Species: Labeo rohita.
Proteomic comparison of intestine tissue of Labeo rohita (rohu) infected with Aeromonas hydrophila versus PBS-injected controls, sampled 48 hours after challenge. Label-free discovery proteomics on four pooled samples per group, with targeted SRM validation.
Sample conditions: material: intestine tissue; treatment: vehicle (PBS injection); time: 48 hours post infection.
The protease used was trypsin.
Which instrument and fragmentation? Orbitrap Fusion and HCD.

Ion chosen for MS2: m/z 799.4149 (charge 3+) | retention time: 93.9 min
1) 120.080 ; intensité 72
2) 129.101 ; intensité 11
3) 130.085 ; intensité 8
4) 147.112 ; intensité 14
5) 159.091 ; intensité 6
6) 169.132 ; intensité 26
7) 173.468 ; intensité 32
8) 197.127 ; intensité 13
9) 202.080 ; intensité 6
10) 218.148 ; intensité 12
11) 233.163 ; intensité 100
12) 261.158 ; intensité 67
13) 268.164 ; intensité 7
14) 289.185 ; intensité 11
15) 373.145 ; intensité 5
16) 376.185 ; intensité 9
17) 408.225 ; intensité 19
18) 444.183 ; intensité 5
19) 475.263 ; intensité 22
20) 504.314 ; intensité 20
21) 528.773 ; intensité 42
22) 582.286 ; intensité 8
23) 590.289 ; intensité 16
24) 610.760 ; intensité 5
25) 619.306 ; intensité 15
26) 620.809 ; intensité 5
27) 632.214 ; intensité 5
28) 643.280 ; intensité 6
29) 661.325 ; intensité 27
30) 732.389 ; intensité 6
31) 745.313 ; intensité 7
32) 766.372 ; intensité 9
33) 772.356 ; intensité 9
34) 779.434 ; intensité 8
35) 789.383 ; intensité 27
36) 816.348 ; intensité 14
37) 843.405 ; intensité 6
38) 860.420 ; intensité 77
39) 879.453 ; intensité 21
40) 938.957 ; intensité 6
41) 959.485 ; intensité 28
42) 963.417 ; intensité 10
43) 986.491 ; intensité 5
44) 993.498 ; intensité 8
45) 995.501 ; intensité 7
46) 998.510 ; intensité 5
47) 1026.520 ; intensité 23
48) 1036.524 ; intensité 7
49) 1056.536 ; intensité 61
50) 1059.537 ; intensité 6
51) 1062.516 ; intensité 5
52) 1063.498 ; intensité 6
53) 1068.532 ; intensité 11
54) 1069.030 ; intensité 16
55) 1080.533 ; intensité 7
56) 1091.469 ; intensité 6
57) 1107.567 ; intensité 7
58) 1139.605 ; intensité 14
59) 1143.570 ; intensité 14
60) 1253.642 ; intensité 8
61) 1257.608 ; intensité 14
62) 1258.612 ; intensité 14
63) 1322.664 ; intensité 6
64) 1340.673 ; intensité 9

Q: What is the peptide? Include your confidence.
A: FLFLDKDFINSPVAQADWAAK
Estimated confidence: secure

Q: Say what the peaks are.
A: y1 (147.112), y2 (218.148), y3 (289.185), y4 (475.263), y5 (590.289), y6 (661.325), y7 (789.383), y8 (860.420), y9 (959.485), y10 (1056.536), y10++ (528.773), y11 (1143.570), y12 (1257.608), y19++ (1068.532), b2 (261.158), b3 (408.225), b7 (879.453), b8 (1026.520), b9 (1139.605), b10 (1253.642), b11 (1340.673), y1-H2O (129.101), y1-NH3 (130.085), y7-NH3 (772.356), y18-NH3++ (986.491), b11-H2O (1322.664), a2 (233.163), int. PV-CO (169.132), int. PV (197.127), int. NS (202.080), int. PVA (268.164), int. ADW (373.145), int. FLD (376.185), int. ADWA (444.183), int. PVAQAD (582.286), F immonium (120.080), W immonium (159.091), y19++ isotope (1069.030), y12 isotope (1258.612)
Apparently also in the isolation window: DSEHYLAFQEAAEQFQPFIK [z=3] - y4 (504.314), b6 (745.313), y6 (779.434), b7 (816.348), b8 (963.417), b9 (1091.469), y9 (1107.567)